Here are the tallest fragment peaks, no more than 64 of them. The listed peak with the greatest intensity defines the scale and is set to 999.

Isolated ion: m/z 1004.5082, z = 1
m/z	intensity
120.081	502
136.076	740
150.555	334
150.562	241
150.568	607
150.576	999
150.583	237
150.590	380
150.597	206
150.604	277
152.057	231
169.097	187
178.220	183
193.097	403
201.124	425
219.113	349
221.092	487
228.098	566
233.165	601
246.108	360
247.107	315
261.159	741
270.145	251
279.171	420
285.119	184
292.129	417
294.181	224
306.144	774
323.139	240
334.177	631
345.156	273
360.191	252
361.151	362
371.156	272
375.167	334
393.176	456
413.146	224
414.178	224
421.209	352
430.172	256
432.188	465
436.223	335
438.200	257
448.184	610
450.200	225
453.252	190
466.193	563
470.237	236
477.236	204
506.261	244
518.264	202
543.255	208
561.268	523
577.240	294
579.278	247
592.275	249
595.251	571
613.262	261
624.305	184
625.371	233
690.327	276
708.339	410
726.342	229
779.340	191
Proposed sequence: GYISSAFLF
Assignment confidence: 99%
Chemical formula: C50H69N9O13
Precursor error: -0.6 ppm
Share of listed intensity explained: 34%
Bond coverage: 5 of 8
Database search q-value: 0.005
Species: Homo sapiens
Observed mass: 1003.501 Da
Residues the ladder does not order: G1-Y2, S5-A6, L8-F9
Peak labels:
306.144	int. SAF
261.159	y2-H2O
136.076	immonium Y
334.177	b3
228.098	int. SSA-H2O
561.268	b6-H2O
120.081	immonium F
221.092	b2
393.176	int. SSAF
279.171	y2
708.339	b7-H2O
193.097	a2
246.108	int. SSA
421.209	b4
579.278	b6
726.342	b7

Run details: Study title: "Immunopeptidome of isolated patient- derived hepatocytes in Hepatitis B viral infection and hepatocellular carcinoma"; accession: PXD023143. The material is from Homo sapiens. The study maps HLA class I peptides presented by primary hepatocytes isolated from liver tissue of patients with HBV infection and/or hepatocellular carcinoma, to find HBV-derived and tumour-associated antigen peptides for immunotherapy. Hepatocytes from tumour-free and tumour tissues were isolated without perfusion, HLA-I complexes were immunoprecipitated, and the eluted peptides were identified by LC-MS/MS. Conditions of this sample: extract: HLA-I bound peptides (immunoprecipitation). Proteolytic digestion was not part of the sample preparation. MS instrument: Orbitrap Fusion Lumos | fragmentation: HCD.